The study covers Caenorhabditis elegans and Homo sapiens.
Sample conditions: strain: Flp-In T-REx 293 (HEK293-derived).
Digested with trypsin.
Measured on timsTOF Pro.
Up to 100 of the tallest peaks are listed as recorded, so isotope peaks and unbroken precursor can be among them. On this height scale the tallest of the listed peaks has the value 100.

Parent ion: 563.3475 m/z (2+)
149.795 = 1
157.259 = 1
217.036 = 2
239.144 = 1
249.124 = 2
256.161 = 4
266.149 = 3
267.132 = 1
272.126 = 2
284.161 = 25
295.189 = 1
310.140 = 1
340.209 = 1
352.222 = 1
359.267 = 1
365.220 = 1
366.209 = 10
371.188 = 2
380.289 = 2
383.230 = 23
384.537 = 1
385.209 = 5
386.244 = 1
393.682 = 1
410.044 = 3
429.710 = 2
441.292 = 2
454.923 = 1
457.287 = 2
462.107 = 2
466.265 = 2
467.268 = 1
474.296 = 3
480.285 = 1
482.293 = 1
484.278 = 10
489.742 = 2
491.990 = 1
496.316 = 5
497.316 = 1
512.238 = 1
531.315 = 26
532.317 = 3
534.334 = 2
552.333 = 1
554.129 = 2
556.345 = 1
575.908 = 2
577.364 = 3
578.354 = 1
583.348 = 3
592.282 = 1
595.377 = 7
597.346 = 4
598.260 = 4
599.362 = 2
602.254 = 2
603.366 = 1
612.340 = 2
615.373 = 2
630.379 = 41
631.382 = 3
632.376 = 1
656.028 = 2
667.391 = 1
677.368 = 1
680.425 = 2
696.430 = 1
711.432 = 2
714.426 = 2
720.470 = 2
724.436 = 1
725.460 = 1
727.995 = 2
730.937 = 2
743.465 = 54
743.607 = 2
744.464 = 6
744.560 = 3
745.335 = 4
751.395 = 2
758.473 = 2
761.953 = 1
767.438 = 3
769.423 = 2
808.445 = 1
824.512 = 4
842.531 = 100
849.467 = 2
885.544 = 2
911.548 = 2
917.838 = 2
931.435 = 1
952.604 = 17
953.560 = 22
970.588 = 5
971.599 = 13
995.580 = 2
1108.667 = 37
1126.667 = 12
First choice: (ac)-LQVLVGDVLK
Match confidence: leaning
Close rivals: none close
Precursor neutral mass: 1124.680 Da
Fragment annotation:
256.161	a2
266.149	b2-H2O
267.132	b2-NH3
272.126	internal VGD
284.161	b2
359.267	y3
365.220	b3-H2O
366.209	b3-NH3
383.230	b3
385.209	internal LVGD
474.296	y4
496.316	b4
497.316	b4 isotope
531.315	y5
532.317	y5 isotope
577.364	b5-H2O
578.354	b5-NH3
595.377	b5
630.379	y6
631.382	y6 isotope
725.460	y7-H2O
743.465	y7
744.464	y7 isotope
767.438	b7
824.512	y8-H2O
842.531	y8
849.467	b8-NH3
953.560	y9-NH3
970.588	y9